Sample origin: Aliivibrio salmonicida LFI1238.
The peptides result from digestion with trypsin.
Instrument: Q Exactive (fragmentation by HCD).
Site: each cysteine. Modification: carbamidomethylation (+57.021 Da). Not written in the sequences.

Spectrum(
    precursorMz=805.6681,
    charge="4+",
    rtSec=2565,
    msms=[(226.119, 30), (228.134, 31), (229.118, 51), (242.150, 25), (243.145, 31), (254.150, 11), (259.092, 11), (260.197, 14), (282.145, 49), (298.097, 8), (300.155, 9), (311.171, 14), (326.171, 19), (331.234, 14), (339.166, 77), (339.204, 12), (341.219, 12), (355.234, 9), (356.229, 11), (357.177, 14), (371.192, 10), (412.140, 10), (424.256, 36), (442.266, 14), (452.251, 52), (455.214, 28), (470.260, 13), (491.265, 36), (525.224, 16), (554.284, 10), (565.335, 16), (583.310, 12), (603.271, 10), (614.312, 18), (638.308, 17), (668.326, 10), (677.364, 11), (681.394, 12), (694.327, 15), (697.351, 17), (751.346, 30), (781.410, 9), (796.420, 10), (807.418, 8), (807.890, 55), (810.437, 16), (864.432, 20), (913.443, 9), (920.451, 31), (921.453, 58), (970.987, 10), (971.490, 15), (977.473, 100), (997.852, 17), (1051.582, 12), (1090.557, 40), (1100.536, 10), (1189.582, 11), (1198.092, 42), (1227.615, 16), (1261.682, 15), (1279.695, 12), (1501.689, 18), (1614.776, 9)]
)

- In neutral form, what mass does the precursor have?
  The expression (m/z − 1.00728) × 4 evaluates to 3218.643 Da.

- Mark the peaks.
  int. LN = 228.134; b2 = 229.118; int. AGL = 242.150; int. NK = 243.145; int. EE = 259.092; y2 = 260.197; b3-H2O = 282.145; int. CH = 298.097; b3 = 300.155; int. PVE = 326.171; y3 = 331.234; b4-H2O = 339.166; int. LLN = 341.219; int. AGLL = 355.234; int. LNK = 356.229; b4 = 357.177; int. NCH = 412.140; a5 = 442.266; b5-H2O = 452.251; int. PVEE = 455.214; b5 = 470.260; y4 = 491.265; int. INCH = 525.224; int. PVEEV = 554.284; b6-H2O = 565.335; y12(2+) = 614.312; int. PVEEVN = 668.326; y6 = 677.364; y13(2+) = 694.327; y14(2+) = 751.346; y15(2+) = 807.890; y16(2+) = 864.432; y9 = 920.451; y17(2+) = 921.453; y18(2+) = 970.987; y18(2+)+i = 971.490; y10 = 977.473; y28(3+) = 997.852; y11 = 1090.557; y22-NH3(2+) = 1189.582; y22(2+) = 1198.092; y12 = 1227.615; b12-H2O = 1261.682; b12 = 1279.695; y14 = 1501.689; y15 = 1614.776

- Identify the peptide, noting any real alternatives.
  1) EVAGLLNKPVEEVNIINCHLGN[+0.9840]GASVCAIK: 0.95